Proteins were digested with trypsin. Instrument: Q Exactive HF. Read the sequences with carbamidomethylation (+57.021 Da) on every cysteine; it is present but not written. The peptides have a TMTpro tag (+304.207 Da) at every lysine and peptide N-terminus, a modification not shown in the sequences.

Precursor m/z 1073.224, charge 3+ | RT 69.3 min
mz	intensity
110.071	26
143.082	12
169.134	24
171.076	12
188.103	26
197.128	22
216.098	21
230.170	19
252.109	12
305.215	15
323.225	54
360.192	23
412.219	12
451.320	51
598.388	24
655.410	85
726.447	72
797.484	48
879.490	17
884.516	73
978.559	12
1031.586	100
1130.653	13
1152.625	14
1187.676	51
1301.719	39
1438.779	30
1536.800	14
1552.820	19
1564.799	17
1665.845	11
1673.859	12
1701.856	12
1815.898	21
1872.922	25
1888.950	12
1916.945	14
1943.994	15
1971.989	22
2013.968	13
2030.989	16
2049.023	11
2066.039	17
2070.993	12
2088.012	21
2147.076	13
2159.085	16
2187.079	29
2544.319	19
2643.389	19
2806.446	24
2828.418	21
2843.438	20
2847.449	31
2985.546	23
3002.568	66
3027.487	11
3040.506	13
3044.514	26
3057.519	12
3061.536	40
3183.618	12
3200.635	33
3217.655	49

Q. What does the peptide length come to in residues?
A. 24 residues in total.

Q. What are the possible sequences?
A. NTPVYVSSPTWENHNGVFSAAGFK (almost certain, 99%)

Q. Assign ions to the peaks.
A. imm. H = 110.071, int AA = 143.082, int PV-CO = 169.134, int PV = 197.128, int NH = 252.109, cleaved tag = 305.215, int PVY = 360.192, y1 = 451.320, y2 = 598.388, y3 = 655.410, y4 = 726.447, y5 = 797.484, b5 = 879.490, y6 = 884.516, b6 = 978.559, y7 = 1031.586, y8 = 1130.653, b8 = 1152.625, y9 = 1187.676, y10 = 1301.719, y11 = 1438.779, b11 = 1536.800, y12 = 1552.820, b12 = 1665.845, a14 = 1888.950, b14 = 1916.945, b15-NH3 = 2013.968, b15 = 2030.989, y16-NH3 = 2049.023, y16 = 2066.039, b16-NH3 = 2070.993, b16 = 2088.012, a17 = 2159.085, b17 = 2187.079, prec = 3217.655

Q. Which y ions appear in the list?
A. y1, y2, y3, y4, y5, y6, y7, y8, y9, y10, y11, y12 and y16.

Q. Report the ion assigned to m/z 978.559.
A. The identity of the m/z 978.559 peak is b6: the first 6 residues (NTPVYV), charge 1+.

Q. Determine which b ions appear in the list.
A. b5, b6, b8, b11, b12, b14, b15, b16 and b17.